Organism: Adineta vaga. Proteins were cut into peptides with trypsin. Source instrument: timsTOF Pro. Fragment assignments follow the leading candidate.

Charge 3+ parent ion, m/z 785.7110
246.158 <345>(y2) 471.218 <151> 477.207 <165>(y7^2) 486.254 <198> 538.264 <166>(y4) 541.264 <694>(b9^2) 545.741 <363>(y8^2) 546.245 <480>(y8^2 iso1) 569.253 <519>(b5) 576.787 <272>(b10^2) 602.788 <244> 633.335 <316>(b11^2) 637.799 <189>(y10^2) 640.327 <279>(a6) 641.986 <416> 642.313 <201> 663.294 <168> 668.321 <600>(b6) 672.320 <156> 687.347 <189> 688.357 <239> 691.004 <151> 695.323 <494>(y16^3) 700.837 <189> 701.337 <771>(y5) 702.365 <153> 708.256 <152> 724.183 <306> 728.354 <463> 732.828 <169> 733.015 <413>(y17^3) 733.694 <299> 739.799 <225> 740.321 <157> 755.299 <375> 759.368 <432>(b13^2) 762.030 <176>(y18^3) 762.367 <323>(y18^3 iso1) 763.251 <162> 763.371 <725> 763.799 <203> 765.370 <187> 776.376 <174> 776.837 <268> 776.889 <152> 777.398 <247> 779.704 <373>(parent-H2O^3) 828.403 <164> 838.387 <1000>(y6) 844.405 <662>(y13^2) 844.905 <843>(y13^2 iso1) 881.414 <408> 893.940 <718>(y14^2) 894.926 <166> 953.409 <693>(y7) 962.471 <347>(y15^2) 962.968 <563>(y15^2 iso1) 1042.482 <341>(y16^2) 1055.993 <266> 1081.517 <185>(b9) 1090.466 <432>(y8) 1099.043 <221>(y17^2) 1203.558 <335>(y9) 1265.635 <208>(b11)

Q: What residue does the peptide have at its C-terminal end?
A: Arginine, symbol R.

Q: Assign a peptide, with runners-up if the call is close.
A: ASLC(cam)HVYHLALHDHYYEAR
Confidence in the match: very strong